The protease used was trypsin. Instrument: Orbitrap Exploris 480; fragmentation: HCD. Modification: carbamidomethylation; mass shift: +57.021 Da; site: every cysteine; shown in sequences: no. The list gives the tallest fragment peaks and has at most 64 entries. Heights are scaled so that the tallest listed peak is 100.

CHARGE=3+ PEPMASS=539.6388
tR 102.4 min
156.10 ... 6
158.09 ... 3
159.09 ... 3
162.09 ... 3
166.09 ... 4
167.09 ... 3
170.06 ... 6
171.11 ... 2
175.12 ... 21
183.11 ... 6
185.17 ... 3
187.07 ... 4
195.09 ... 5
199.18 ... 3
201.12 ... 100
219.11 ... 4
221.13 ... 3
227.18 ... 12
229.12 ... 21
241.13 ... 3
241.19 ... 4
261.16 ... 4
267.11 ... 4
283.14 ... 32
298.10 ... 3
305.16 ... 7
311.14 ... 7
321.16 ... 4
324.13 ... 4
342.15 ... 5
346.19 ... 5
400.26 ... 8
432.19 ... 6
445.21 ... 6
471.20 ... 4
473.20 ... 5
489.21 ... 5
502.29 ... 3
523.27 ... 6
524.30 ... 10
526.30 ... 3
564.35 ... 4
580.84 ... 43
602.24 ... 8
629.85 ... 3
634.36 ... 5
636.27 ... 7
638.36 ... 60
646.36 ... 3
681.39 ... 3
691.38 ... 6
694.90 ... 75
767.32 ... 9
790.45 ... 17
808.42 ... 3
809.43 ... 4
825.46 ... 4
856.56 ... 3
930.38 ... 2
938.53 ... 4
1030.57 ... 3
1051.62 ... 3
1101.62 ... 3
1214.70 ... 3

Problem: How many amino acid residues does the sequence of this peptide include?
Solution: A total of 13 residues.

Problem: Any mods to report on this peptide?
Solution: Negative.

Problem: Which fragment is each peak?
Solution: [(158.09, "y1-NH3"), (175.12, "y1"), (199.18, "int II-CO"), (201.12, "a2"), (227.18, "int II"), (229.12, "b2"), (321.16, "y2-NH3"), (524.30, "y8(2+)"), (564.35, "y4"), (580.84, "y9(2+)"), (629.85, "y10-NH3(2+)"), (638.36, "y10(2+)"), (694.90, "y11(2+)"), (790.45, "y6"), (1030.57, "y8-NH3")]

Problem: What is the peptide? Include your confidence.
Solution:
1) DIIDLTRPELLYR, probability 99%